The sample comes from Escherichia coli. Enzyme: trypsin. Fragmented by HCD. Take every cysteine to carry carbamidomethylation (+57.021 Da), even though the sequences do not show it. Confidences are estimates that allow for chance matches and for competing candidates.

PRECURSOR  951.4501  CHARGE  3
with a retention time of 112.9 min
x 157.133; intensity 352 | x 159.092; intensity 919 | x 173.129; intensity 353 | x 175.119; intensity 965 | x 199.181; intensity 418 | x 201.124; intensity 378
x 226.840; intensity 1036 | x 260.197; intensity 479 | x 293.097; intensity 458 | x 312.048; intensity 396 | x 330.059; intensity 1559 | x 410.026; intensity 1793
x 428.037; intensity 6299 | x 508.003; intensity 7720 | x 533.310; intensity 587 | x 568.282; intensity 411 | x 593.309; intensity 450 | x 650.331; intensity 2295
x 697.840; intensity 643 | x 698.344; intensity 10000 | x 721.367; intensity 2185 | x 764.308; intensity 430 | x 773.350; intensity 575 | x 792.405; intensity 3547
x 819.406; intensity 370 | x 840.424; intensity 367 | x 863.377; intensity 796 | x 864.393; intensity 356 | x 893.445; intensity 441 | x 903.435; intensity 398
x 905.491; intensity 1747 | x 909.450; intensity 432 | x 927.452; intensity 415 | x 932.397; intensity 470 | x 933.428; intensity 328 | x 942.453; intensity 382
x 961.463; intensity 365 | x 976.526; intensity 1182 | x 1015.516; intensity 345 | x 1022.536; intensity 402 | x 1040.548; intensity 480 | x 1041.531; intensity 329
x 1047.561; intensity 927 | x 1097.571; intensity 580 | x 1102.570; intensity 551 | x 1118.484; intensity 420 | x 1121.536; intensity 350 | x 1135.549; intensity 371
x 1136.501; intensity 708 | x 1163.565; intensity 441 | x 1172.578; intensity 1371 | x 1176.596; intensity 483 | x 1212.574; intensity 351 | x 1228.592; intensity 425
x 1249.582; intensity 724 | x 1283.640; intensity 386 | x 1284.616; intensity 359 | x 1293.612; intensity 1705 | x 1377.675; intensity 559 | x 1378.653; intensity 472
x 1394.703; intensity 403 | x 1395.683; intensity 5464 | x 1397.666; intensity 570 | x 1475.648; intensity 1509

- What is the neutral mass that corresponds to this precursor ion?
  From (m/z − 1.00728) × 3 we get 2851.328 Da.

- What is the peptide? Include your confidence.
  YPHIDTLSLGMSDDMEAAIAAGSTMVR
Probability correct: 0.99

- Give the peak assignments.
    175.119 y1
  593.309 y5
  650.331 y6
  721.367 y7
  773.350 b14^2+
  792.405 y8
  840.424 b7
  905.491 y9
  909.450 b8-H2O
  927.452 b8
  976.526 y10
  1022.536 b9-H2O
  1040.548 b9
  1047.561 y11
  1097.571 b10
  1176.596 y12
  1228.592 b11

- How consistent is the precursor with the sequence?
  +3.3 ppm, based on a calculated m/z of 951.4470.

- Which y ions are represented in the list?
  y1, y5, y6, y7, y8, y9, y10, y11 and y12.